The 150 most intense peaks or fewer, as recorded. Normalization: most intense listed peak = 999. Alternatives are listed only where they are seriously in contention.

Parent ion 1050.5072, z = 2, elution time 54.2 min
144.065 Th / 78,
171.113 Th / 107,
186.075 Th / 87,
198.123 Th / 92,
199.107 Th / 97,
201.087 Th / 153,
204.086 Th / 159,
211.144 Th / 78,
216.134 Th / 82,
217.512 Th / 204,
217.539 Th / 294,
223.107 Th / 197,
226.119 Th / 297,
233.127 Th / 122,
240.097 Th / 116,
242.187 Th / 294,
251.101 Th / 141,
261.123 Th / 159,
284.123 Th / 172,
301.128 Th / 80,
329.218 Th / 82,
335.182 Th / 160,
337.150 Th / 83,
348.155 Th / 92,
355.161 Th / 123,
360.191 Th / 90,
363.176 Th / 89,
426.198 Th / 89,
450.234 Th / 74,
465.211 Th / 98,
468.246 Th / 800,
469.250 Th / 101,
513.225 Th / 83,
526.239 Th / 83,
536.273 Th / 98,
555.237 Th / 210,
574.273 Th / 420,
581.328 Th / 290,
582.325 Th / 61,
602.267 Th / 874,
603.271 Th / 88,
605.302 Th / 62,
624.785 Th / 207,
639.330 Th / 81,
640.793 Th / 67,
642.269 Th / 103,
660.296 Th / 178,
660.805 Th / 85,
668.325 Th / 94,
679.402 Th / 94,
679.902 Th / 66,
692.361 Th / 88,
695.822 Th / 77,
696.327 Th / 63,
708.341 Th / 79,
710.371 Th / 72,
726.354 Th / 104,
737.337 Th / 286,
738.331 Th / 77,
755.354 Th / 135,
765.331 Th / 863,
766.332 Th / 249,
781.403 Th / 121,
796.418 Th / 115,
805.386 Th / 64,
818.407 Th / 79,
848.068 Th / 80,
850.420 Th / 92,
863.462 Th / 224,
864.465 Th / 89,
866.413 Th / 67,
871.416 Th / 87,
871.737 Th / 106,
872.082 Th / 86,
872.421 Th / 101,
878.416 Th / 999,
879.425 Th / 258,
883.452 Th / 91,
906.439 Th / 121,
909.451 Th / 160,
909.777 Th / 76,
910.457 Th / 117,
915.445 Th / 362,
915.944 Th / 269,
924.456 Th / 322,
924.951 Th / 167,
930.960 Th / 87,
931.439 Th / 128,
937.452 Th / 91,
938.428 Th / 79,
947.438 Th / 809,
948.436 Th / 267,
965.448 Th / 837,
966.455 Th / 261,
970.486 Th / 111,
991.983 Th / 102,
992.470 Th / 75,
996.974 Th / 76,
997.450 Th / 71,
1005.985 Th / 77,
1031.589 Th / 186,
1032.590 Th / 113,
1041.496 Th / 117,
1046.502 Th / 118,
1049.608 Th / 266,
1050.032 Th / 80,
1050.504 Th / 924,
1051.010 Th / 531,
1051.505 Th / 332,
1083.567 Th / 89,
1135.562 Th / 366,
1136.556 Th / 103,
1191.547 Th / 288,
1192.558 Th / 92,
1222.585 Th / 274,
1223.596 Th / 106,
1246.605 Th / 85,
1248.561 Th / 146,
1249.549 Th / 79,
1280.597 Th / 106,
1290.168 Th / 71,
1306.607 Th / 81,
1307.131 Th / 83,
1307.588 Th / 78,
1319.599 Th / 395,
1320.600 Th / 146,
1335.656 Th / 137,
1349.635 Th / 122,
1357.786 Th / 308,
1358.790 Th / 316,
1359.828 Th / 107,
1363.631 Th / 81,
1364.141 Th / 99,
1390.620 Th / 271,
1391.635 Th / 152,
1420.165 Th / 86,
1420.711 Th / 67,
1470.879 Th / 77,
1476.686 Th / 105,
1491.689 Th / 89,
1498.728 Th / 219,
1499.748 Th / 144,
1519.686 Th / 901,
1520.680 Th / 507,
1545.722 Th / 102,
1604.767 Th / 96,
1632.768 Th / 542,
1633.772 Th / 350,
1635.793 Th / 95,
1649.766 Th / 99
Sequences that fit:
  [Gln->pyro-Glu]-QQPQHYLSPEGAAEIKSYA (very high, 99%)
Theoretical neutral mass: 2098.9960 Da | Share of listed intensity explained: 70% | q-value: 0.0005
Peak labels: 878.416 -> b7; 1050.504 -> precursor++; 1519.686 -> b14; 602.267 -> b5; 765.331 -> b6; 965.448 -> b8; 947.438 -> b8-H2O; 468.246 -> y4; 1632.768 -> b15; 1051.010 -> precursor++ isotope; 1520.680 -> b14 isotope; 574.273 -> a5; 1319.599 -> b12; 1135.562 -> y11; 915.445 -> b17-H2O++; 1633.772 -> b15 isotope; 1051.505 -> precursor++ 2nd isotope; 924.456 -> b17++; 226.119 -> internal QP; 242.187 -> internal IK; 581.328 -> y5; 1191.547 -> b10; 737.337 -> a6; 1222.585 -> y12; 1390.620 -> b13; 915.944 -> b17-H2O++ isotope; 948.436 -> b8-H2O isotope; 966.455 -> b8 isotope; 879.425 -> b7 isotope; 766.332 -> b6 isotope; 1498.728 -> y14; 555.237 -> internal PEGAAE; 624.785 -> b11++; 223.107 -> internal SY-CO; 660.296 -> b12++; 284.123 -> internal PEG; 924.951 -> b17++ isotope; 201.087 -> internal AE; 1391.635 -> b13 isotope; 1320.600 -> b12 isotope; 1248.561 -> b11; 251.101 -> internal SY; 355.161 -> internal PEGA; 781.403 -> y7; 1041.496 -> precursor-H2O++; 240.097 -> b2; 1223.596 -> y12 isotope; 726.354 -> internal PQHYLS; 1136.556 -> y11 isotope; 469.250 -> y4 isotope; 872.421 -> b16-NH3++; 465.211 -> b4; 1604.767 -> a15; 1635.793 -> y15; 198.123 -> internal QP-CO; 1192.558 -> b10 isotope; 850.420 -> a7; 937.452 -> a8; 426.198 -> internal PEGAA; 1491.689 -> a14; 363.176 -> internal PQH; 603.271 -> b5 isotope; 692.361 -> y6-H2O; 930.960 -> y17++; 337.150 -> b3; 526.239 -> internal PQHY; 216.134 -> internal KS; 329.218 -> internal IKS; 301.128 -> internal HY; 818.407 -> y15++; 1005.985 -> b18++; 695.822 -> b13++; 996.974 -> b18-H2O++; 450.234 -> y4-H2O; 710.371 -> y6; 696.327 -> b13++ isotope

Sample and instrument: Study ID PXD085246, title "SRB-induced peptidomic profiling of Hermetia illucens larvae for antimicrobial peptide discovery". Sample from Hermetia illucens. The sample: material: whole larvae; time: fifth-instar larvae, 24 h after challenge; treatment: untreated control; extract: 8 M urea lysate, ultrafiltration filtrate (peptides). Data were acquired on peptides that had not been treated with a protease. Instrument used: Q Exactive HF-X. Fragmentation used: HCD.